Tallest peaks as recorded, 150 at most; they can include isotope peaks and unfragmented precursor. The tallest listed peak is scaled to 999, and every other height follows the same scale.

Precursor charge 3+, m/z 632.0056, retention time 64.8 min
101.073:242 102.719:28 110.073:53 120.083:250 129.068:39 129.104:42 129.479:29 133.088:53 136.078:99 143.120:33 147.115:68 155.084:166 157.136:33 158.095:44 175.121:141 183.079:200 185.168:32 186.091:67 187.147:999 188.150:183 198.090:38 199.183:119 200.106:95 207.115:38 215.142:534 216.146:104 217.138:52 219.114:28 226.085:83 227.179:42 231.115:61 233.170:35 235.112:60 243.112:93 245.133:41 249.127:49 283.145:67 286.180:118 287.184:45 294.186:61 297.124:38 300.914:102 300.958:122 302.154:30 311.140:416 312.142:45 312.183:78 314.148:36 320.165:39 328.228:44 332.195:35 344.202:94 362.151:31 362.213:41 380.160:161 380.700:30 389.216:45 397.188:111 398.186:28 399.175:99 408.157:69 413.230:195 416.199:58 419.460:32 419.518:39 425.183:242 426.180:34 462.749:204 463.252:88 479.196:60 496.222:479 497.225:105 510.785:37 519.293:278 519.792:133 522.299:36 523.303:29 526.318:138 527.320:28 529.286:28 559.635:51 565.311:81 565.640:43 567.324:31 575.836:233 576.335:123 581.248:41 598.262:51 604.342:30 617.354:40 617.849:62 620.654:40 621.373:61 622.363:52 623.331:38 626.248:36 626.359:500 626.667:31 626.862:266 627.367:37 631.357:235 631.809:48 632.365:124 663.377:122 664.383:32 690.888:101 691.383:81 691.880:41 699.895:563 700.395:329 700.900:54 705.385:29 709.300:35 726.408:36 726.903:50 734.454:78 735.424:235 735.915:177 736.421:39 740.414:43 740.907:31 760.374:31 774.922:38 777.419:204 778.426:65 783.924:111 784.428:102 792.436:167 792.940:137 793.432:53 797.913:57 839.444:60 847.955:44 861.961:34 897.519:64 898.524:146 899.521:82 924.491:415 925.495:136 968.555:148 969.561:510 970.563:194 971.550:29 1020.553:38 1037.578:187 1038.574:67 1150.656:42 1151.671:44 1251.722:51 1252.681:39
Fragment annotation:
y1 +R: 175.121
y2 +H: 312.183
y3 +T: 413.230
y4 +L: 526.318
y5 +H: 663.377
y5 2+: 332.195
y6 +N: 777.419
y6 2+: 389.216
y7 +F: 924.491
y7 2+: 462.749
y8 +I: 1037.578
y8 2+: 519.293
y9 +L: 1150.656
y9 2+: 575.836
y10 +T: 1251.722
y10 2+: 626.359
y11 2+ +F: 699.895
y13 2+ +NA: 792.436
b2 +[Gln->pyro-Glu]-QA: 183.079
b3 +Q: 311.140
b4 +N: 425.183
b5 +A: 496.222
y1-NH3: 158.095
y6-NH3 2+: 380.700
y8-NH3: 1020.553
y9-NH3 2+: 567.324
y10-H2O 2+: 617.354
y10-NH3 2+: 617.849
y11-H2O 2+: 690.888
y12-H2O 2+: 726.408
y12-NH3 2+: 726.903
y13-NH3 2+: 783.924
y14-NH3 2+: 847.955
b4-NH3: 408.157
b5-NH3: 479.196
a2: 155.084
a3: 283.145
a4: 397.188
internal-NA: 186.091
internal-TL-CO: 187.147
internal-LI-CO: 199.183
internal-AQ: 200.106
internal-TL: 215.142
internal-AF: 219.114
internal-LI: 227.179
internal-FT-H2O: 231.115
internal-QN: 243.112
internal-FT: 249.127
internal-AFT-H2O: 302.154
internal-AQN: 314.148
internal-AFT: 320.165
internal-TLI: 328.228
internal-FTL-H2O: 344.202
internal-FTL: 362.213
Q immonium: 101.073
H immonium: 110.073
F immonium: 120.083
internal-TL-CO 13C: 188.150
internal-TL 13C: 216.146
b3 13C: 312.142
y7 2+ 13C: 463.252
b5 13C: 497.225
y8 2+ 13C: 519.792
y4 13C: 527.320
y9 2+ 13C: 576.335
y10 2+ 13C: 626.862
y10 2+ 13C2: 627.367
y5 13C: 664.383
y11-H2O 2+ 13C: 691.383
y11-H2O 2+ 13C2: 691.880
y11 2+ 13C: 700.395
y11 2+ 13C2: 700.900
y6 13C: 778.426
y13-NH3 2+ 13C: 784.428
y13 2+ 13C: 792.940
y7 13C: 925.495
y8 13C: 1038.574
Possible peptides:
* [Gln->pyro-Glu]-QAQNAFTLIFNHLTHR: 99%
Error: +16.0 ppm
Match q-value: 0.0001
Organism: Carnobacterium divergens

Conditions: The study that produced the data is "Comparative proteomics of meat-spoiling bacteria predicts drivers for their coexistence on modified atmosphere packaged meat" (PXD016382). Recorded for this sample: material: bacterial cells; medium: meat simulation medium; time: exponential growth phase. Proteins were cut into peptides with trypsin. How were the spectra acquired? On Q Exactive HF-X, using HCD.